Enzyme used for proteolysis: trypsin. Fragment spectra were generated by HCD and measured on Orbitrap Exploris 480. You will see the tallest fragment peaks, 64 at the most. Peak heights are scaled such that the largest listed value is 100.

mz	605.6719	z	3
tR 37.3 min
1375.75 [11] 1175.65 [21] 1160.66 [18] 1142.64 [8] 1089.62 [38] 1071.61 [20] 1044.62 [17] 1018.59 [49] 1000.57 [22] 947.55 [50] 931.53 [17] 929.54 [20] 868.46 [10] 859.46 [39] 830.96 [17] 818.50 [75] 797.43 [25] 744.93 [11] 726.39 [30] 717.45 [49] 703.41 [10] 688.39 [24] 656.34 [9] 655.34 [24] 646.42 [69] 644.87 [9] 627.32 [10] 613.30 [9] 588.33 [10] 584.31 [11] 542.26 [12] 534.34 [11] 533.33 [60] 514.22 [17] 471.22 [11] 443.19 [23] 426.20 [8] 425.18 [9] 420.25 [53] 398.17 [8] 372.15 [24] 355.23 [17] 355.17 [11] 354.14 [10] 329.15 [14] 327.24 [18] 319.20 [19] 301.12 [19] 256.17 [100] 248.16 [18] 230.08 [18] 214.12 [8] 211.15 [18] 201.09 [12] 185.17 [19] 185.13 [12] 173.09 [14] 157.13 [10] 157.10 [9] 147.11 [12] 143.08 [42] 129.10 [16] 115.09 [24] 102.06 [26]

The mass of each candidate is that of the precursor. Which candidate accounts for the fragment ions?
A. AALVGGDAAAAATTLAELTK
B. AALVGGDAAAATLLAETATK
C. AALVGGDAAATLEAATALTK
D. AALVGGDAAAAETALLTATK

D fits best.

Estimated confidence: near certain
Fragment ions: 102.06 is immonium E, 115.09 is a2, 129.10 is y1-H2O, 143.08 is b2, 147.11 is y1, 157.10 is internal-VG, 157.13 is internal-AL-CO, 173.09 is internal-TA, 185.13 is internal-AL, 201.09 is internal-AE, 214.12 is internal-VGG, 230.08 is internal-GGD, 248.16 is y2, 256.17 is b3, 301.12 is internal-GGDA, 319.20 is y3, 327.24 is a4, 329.15 is internal-VGGD, 355.23 is b4, 420.25 is y4, 533.33 is y5, 584.31 is b7, 646.42 is y6, 655.34 is b8, 717.45 is y7, 726.39 is b9, 797.43 is b10, 818.50 is y8, 868.46 is b11, 929.54 is y9-H2O, 947.55 is y9, 1000.57 is y10-H2O, 1018.59 is y10, 1071.61 is y11-H2O, 1089.62 is y11, 1142.64 is y12-H2O, 1160.66 is y12